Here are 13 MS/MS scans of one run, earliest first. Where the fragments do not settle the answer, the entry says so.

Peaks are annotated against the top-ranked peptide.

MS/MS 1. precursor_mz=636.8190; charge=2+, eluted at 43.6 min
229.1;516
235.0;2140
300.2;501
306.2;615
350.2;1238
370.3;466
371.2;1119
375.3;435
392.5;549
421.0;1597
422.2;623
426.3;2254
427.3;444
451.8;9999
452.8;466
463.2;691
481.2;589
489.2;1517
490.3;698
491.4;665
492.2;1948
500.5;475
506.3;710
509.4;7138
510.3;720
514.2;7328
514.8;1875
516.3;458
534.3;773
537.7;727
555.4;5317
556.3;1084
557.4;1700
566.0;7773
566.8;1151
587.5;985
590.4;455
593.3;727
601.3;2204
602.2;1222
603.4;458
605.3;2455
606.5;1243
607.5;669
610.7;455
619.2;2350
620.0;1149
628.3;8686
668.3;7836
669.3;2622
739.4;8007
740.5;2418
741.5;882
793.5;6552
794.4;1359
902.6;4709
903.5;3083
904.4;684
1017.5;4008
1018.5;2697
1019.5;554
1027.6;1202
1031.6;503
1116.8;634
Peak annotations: y3 +H(cam)GR (426.3) | y4 +E (555.4) | y5 +I (668.3) | y6 +A (739.4) | y6^2 (370.3) | y7 +Y (902.6) | y7^2 (451.8) | y8 +D (1017.5) | y8^2 (509.4) | y9^2 +I (566.0) | y10^2 +A (601.3) | b4 (371.2) | b5 +Y (534.3) | b6 +A (605.3) | b5-18 (516.3) | a5 (506.3) | precursor-18^2 (628.3) | y3 13C (427.3) | y4 13C (556.3) | b6 13C (606.5) | y5 13C (669.3) | y6 13C (740.5) | y7 13C (903.5) | y8 13C (1018.5)
Likeliest peptide: AAIDYAIEH(cam)GR - 65%; alternatively AAIDYAIE(cam)HGR - 5%; alternatively anything else - 30%
Measured neutral mass: 1271.623 Da

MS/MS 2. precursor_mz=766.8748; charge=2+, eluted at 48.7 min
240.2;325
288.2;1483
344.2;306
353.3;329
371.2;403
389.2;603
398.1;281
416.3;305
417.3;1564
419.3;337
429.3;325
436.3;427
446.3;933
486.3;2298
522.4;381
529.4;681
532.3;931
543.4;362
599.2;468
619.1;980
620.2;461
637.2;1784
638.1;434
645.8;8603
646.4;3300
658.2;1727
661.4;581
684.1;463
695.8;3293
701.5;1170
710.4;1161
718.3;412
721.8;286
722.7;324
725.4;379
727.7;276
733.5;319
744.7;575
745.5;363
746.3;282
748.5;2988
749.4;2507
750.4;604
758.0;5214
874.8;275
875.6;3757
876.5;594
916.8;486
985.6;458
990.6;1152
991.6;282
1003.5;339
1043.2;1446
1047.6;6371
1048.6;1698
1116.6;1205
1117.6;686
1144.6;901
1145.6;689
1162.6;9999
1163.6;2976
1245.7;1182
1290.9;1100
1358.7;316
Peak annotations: y2 +LR (288.2) | y3 +E (417.3) | y4 +D (532.3) | y5 +E (661.4) | y7 +IT (875.6) | y8 +D (990.6) | y9 +G (1047.6) | y10 +N(deam) (1162.6) | y11 +K (1290.9) | y11^2 (645.8) | y12^2 +E (710.4) | b3 +LEK (371.2) | b4 +N(deam) (486.3) | b5 +G (543.4) | b6 +D (658.2) | b10 (1116.6) | b11 +E (1245.7) | b12 +L (1358.7) | y10-18 (1144.6) | y12-18^2 (701.5) | b3-18 (353.3) | precursor-18^2 (758.0) | y7 13C (876.5) | y8 13C (991.6) | y9 13C (1048.6) | b10 13C (1117.6) | y10 13C (1163.6)
Likeliest peptide: LEKN(deam)GDITEDELR - 99%
Elemental formula: C63H105N17O27; Error: -1.0 ppm; Organism: Bacillus subtilis; Measured neutral mass: 1531.735 Da

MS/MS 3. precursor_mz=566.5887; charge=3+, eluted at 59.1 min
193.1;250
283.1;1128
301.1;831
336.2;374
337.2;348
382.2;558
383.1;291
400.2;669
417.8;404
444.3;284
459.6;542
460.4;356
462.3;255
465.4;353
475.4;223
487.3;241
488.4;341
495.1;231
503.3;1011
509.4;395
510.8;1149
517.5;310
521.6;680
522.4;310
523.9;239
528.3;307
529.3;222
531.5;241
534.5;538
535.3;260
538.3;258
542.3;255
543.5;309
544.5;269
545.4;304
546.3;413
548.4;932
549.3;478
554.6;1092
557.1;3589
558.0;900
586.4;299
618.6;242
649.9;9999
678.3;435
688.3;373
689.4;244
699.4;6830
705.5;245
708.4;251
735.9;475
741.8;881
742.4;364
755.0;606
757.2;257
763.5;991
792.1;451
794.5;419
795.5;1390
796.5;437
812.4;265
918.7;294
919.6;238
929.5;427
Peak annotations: y3 +WTR (462.3) | y7^2 (475.4) | y10^2 +YDA (649.9) | y11^2 +V (699.4) | y12^2 +Q (763.5) | b3 +N(deam)GQ (301.1) | b4 +V (400.2) | b3-18 (283.1) | b4-18 (382.2) | y8^2 or b9^2 (510.8)
Likeliest peptide: N(deam)GQVYDADRDTWTR - 95%
Elemental formula: C71H104N22O27; Error: +0.1 ppm; Organism: Bacillus subtilis; Measured neutral mass: 1696.744 Da

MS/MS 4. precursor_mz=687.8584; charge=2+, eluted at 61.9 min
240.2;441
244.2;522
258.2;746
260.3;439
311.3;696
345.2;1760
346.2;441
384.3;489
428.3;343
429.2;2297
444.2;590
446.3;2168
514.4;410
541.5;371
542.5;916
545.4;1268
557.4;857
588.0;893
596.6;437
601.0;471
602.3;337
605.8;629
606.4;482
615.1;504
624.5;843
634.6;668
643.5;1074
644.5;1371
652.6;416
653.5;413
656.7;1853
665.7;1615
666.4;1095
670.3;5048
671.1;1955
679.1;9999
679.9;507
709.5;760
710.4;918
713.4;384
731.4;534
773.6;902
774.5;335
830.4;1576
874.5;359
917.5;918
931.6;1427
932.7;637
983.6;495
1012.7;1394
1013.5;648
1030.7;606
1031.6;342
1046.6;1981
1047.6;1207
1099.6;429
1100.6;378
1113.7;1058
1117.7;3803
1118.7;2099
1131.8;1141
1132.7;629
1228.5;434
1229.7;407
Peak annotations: y2 +PK (244.2) | y3 +T (345.2) | y5 +SL (545.4) | y6 +V (644.5) | y7 +E (773.6) | y8 +T (874.5) | y9 +G (931.6) | y10 +D (1046.6) | y11 +A (1117.7) | b2 +(cam)-VT (258.2) | b4 +AD (444.2) | b6 +GT (602.3) | b7 +E (731.4) | b8 +V (830.4) | b9 +S (917.5) | b10 +L (1030.7) | b11 +T (1131.8) | b12 +P (1228.5) | y11-18 (1099.6) | b2-18 (240.2) | b3-18 (311.3) | b7-18 (713.4) | b10-18 (1012.7) | b11-18 (1113.7) | precursor-18^2 (679.1) | y7 13C (774.5) | y9 13C (932.7) | b10-18 13C (1013.5) | b10 13C (1031.6) | y10 13C (1047.6) | y11 13C (1118.7) | b11 13C (1132.7)
Likeliest peptide: (cam)-VTADGTEVSLTPK - 55%; alternatively anything else - 45%
Measured neutral mass: 1373.702 Da

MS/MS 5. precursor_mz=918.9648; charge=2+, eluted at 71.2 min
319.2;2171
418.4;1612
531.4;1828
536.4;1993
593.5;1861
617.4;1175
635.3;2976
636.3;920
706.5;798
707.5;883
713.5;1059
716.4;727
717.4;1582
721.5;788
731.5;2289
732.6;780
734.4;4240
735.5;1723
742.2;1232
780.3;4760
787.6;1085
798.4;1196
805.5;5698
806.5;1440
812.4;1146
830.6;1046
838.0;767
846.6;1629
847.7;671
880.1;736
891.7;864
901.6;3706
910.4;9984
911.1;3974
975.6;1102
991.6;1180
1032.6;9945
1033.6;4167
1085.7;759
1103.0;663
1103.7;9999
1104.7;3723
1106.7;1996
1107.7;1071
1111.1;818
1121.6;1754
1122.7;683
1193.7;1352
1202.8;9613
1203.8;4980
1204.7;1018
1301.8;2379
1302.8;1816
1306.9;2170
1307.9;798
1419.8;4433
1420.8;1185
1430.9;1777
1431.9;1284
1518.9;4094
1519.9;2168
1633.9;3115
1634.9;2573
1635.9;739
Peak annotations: y3 +N(deam)GK (319.2) | y4 +V (418.4) | y5 +I (531.4) | y7 +SL (731.5) | y8 +D (846.6) | y9 +E (975.6) | y10 +G (1032.6) | y11 +A (1103.7) | y12 +V (1202.8) | y13 +V (1301.8) | y14 +E (1430.9) | y15^2 +K (780.3) | b4 (536.4) | b5 +V (635.3) | b6 +V (734.4) | b7 +A (805.5) | b9 +GE (991.6) | b10 +D (1106.7) | b11 +S (1193.7) | b13 +LI (1419.8) | b14 +V (1518.9) | b15 +N(deam) (1633.9) | y7-18 (713.5) | y11-18 (1085.7) | b5-18 (617.4) | b6-18 (716.4) | b6-17 (717.4) | b7-18 (787.6) | a6 (706.5) | precursor-18^2 (910.4) | b5 13C (636.3) | y7 13C (732.6) | b6 13C (735.5) | b7 13C (806.5) | y8 13C (847.7) | y10 13C (1033.6) | y11 13C (1104.7) | b10 13C (1107.7) | y12 13C (1203.8) | y13 13C (1302.8) | b13 13C (1420.8) | y14 13C (1431.9) | b14 13C (1519.9) | b15 13C (1634.9)
Likeliest peptide: YDKEVVAGEDSLIVN(deam)GK - 95%
Elemental formula: C80H129N19O30; Error: -0.1 ppm; Organism: Bacillus subtilis; Measured neutral mass: 1835.915 Da

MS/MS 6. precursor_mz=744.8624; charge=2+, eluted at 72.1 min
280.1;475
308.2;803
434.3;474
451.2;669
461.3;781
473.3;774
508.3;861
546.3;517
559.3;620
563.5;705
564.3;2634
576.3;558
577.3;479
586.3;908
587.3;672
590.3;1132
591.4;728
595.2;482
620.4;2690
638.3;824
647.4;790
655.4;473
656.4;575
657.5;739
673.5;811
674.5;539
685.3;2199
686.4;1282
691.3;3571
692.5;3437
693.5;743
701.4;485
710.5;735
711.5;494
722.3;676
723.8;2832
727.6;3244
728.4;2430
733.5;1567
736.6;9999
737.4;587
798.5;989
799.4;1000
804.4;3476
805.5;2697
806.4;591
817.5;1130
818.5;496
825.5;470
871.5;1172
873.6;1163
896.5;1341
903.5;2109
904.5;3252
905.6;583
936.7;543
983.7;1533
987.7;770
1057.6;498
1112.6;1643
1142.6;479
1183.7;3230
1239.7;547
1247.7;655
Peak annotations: y4 (461.3) | y5 +E (590.3) | y6 +T (691.3) | y7 +I (804.4) | y8 +V (903.5) | b4 (473.3) | b5 +I (586.3) | b6 +V (685.3) | b7 +I (798.5) | b11-17 (1183.7) | b6 13C (686.4)
Likeliest peptide: IEDDIVITEN(deam)GNR - 65%; alternatively IEDDIVITENGN(deam)R - 35%
Organism: Bacillus subtilis; Measured neutral mass: 1487.710 Da

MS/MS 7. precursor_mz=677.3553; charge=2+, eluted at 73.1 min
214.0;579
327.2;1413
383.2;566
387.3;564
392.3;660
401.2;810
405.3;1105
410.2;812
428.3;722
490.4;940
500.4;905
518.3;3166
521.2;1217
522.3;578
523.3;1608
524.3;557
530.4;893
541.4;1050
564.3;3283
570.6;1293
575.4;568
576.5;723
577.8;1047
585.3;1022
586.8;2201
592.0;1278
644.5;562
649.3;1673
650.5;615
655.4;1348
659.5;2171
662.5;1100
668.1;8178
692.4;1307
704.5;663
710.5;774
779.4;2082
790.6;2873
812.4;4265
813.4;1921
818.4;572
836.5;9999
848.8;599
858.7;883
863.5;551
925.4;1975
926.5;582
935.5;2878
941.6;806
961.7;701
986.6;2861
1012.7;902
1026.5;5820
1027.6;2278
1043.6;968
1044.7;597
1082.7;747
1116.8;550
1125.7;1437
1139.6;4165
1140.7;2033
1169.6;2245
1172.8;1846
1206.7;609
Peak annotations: y5 (564.3) | y6 +K (692.4) | y7 +S (779.4) | y8 +G (836.5) | y9 +V (935.5) | y10 +F (1082.7) | y11 +S (1169.6) | y11^2 (585.3) | b5 (518.3) | b6 +G (575.4) | b7 +S (662.5) | b8 +K (790.6) | b10 +PV (986.6) | b11 +G (1043.6) | b12 +E (1172.8) | y8-18 (818.4) | y11-18^2 (576.5) | b4-18 (401.2) | b5-18 (500.4) | b7-18 (644.5) | b11-17 (1026.5) | a5 (490.4) | precursor-18^2 (668.1) | b11-17 13C (1027.6) | b11 13C (1044.7)
Likeliest peptide: AISFVGSKPVGEY - 99%
Elemental formula: C63H96N14O19; Error: -1.2 ppm; Organism: Bacillus subtilis; Measured neutral mass: 1352.696 Da

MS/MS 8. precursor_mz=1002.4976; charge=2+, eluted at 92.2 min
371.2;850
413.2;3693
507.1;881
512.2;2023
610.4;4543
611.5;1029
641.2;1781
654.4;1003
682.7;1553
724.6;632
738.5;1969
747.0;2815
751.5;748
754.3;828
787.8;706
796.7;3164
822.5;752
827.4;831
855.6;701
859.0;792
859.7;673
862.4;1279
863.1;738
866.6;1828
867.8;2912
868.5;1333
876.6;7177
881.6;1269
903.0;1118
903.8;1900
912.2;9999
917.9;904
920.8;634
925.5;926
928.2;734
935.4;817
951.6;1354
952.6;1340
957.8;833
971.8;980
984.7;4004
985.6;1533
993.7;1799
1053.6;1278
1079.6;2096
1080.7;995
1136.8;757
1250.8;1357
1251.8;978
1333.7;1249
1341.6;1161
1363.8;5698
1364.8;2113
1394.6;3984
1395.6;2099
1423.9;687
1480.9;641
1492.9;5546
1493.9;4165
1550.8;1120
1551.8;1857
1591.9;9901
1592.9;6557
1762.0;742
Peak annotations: y3 +C(cam)AY (413.2) | y4 +V (512.2) | y5 +E (641.2) | y6 +L (754.3) | y7 +N (868.5) | y8 +G (925.5) | y9 +Q (1053.6) | y12 +PDE (1394.6) | y13 +R (1550.8) | b6 (610.4) | b8 +PD (822.5) | b9 +E (951.6) | b10 +Q (1079.6) | b11 +G (1136.8) | b12 +N (1250.8) | b13 +L (1363.8) | b14 +E (1492.9) | b14^2 (747.0) | b15 +V (1591.9) | b15^2 (796.7) | b16^2 +C(cam) (876.6) | b17^2 +A (912.2) | y15-18^2 (859.0) | precursor-18^2 (993.7) | b6 13C (611.5) | b10 13C (1080.7) | b12 13C (1251.8) | b13 13C (1364.8) | y12 13C (1395.6) | b14 13C (1493.9) | b15 13C (1592.9)
Likeliest peptide: AVVLARPDEQGNLEVC(cam)AY - 99%
Elemental formula: C86H138N24O29S; Error: +1.2 ppm; Organism: Bacillus subtilis; Measured neutral mass: 2002.981 Da

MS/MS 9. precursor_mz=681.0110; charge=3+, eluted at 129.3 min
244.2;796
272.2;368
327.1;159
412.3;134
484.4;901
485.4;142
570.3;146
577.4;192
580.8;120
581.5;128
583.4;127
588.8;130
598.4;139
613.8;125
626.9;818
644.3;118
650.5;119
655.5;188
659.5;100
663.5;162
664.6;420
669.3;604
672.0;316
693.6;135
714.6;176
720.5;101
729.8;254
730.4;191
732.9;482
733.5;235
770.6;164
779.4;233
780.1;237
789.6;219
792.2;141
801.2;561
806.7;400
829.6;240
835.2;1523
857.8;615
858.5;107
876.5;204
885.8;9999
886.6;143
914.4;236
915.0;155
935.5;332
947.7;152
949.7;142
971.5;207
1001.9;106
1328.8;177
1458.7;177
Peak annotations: y4 (484.4) | y7 +DMV (829.6) | y12^2 (626.9) | y14^2 +VL (732.9) | y15^2 +F (806.7) | y16^2 +G (835.2) | y17^2 +T (885.8) | b2 +(cam)-DV (272.2) | b7 (789.6) | b13^2 (664.6) | b15^2 +MV (779.4) | y17-18^2 (876.5) | a2 (244.2) | y4 13C (485.4)
Likeliest peptide: (cam)-DVTGFVLGGHGDDMVPLVR - 65%; alternatively D(cam)VTGFVLGGHGDDMVPLVR - 5%; alternatively anything else - 30%
Measured neutral mass: 2040.011 Da

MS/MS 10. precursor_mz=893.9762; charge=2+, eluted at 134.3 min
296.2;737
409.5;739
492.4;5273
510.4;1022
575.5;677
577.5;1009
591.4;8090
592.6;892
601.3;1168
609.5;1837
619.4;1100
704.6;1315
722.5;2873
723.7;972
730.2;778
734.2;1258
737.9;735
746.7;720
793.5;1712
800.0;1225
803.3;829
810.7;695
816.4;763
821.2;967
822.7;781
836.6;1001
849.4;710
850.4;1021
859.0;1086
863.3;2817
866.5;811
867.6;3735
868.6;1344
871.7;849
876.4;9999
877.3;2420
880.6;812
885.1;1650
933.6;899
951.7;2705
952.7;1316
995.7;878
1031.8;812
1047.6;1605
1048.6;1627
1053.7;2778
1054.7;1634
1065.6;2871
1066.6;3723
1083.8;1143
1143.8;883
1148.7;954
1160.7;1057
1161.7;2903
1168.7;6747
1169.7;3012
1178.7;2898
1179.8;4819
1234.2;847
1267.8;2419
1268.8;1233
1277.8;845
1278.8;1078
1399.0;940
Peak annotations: y5 (577.5) | y7 +TD (793.5) | y9 +GT (951.7) | y10 +N (1065.6) | y11 +L (1178.7) | y12 +V (1277.8) | y14^2 +LT (746.7) | b3 +(+26)-IGV (296.2) | b4 +L (409.5) | b5 +T (510.4) | b6 +V (609.5) | b8 +LN (836.6) | y9-18 (933.6) | y10-18 (1047.6) | y10-17 (1048.6) | y11-18 (1160.7) | y11-17 (1161.7) | b5-18 (492.4) | b6-18 (591.4) | b7-18 (704.6) | precursor-18^2 (885.1) | b6-18 13C (592.6) | y9 13C (952.7)
Likeliest peptide: (+26)-IGVLTVLNGTTDEETAK - 85%; alternatively anything else - 15%
Error: +1.0 ppm; Organism: Bacillus subtilis; Measured neutral mass: 1785.938 Da

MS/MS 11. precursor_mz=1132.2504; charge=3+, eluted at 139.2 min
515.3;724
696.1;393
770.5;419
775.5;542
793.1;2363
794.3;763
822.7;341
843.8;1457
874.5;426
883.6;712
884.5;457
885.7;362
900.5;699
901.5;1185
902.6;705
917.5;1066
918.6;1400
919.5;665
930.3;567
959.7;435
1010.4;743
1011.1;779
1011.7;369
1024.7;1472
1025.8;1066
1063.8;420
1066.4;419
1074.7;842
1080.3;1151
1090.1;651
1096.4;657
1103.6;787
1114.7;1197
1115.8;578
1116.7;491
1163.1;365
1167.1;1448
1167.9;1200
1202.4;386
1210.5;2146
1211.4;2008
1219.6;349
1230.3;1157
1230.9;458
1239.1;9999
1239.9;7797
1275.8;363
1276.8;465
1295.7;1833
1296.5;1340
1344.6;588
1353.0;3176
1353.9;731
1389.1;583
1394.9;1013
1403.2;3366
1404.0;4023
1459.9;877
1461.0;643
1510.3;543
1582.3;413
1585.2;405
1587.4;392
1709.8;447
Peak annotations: y5 (515.3) | y10 (1024.7) | y12 +NH (1275.8) | y15^2 +PVI (793.1) | y16^2 +T (843.8) | y17^2 +F (917.5) | y18^2 +W (1010.4) | y19^2 +Q(deam) (1074.7) | y22^2 +AGG (1167.1) | y23^2 +S (1210.5) | y24^2 +G (1239.1) | y25^2 +I (1295.7) | y26^2 +N (1353.0) | y27^2 +T (1403.2) | y28^2 +I (1459.9) | y29^2 +T (1510.3) | b9 (918.6) | b17 (1709.8) | b31^2 (1582.3) | y24-18^2 (1230.3) | b9-18 (900.5) | b9-17 (901.5) | b9-17 13C (902.6) | b9 13C (919.5) | y10 13C (1025.8)
Likeliest peptide: GASC(cam)TITNIGSAGGQ(deam)WFTPVINHPEVAILGIGR - 45%; alternatively GASC(cam)TITNIGSAGGQWFTPVIN(deam)HPEVAILGIGR - 40%; alternatively anything else - 15%
Organism: Bacillus subtilis; Measured neutral mass: 3393.729 Da

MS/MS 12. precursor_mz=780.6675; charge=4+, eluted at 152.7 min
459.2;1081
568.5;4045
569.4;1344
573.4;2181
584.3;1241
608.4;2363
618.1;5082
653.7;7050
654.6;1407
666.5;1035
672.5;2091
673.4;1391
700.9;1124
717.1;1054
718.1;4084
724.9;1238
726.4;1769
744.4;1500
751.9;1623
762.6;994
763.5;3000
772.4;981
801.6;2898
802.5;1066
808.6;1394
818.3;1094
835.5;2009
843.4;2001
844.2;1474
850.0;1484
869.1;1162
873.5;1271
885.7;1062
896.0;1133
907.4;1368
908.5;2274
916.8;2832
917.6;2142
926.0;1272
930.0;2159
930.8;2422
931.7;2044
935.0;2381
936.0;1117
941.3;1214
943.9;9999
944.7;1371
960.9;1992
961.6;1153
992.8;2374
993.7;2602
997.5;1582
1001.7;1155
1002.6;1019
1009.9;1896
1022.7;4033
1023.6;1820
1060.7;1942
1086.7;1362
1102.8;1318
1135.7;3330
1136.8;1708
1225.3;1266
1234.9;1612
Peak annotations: no ion series assigned
Likeliest peptide: no peptide assigned
Measured neutral mass: 3118.641 Da

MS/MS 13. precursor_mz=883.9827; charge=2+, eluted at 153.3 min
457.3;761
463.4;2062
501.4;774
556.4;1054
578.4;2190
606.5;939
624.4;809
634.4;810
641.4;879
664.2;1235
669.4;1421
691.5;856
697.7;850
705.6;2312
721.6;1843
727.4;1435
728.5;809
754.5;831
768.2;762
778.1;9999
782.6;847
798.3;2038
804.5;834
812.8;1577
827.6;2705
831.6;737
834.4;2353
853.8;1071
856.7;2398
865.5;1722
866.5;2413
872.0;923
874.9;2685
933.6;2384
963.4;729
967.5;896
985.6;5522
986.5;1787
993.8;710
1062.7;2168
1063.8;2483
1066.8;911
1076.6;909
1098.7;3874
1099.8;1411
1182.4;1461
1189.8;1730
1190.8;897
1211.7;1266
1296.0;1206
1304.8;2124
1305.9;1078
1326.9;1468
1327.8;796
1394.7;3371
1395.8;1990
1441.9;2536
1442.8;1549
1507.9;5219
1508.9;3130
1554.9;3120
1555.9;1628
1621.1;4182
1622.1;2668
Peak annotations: y5 (501.4) | y7 +GF (705.6) | y8 +E (834.4) | y9 +E(na) (985.6) | y10 +I (1098.7) | y11 +L (1211.7) | y11^2 (606.5) | y12 +D (1326.9) | y12^2 (664.2) | y13 +D (1441.9) | y13^2 (721.6) | y14 +L (1554.9) | y14^2 (778.1) | y15^2 +V (827.6) | b5 (556.4) | b6 +L (669.4) | b7 +I (782.6) | b8 +E(na) (933.6) | b9 +E (1062.7) | b13 (1394.7) | b14 +L (1507.9) | b15 +I (1621.1) | y9-18 (967.5) | a6 (641.4) | a7 (754.5) | precursor-18^2 (874.9) | y9 13C (986.5) | y10 13C (1099.8) | y12 13C (1327.8) | b13 13C (1395.8) | y13 13C (1442.8) | b14 13C (1508.9) | y14 13C (1555.9) | b15 13C (1622.1)
Likeliest peptide: IVLDDLIEEGFGALIK with a sodium ion in place of a proton (+21.982 Da); the site is not settled - 90%
Organism: Bacillus subtilis; Measured neutral mass: 1765.951 Da

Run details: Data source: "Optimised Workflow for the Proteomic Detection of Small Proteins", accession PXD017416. The sample comes from Bacillus subtilis subsp. subtilis str. 168. Sample details: strain: 168 trp+; material: cells; extract: trypsin digest; method: LTQ Orbitrap Elite, CID. The protease used was trypsin. Fragment ions were generated by CID. Fragment masses are of low resolution, good to about 0.5 m/z.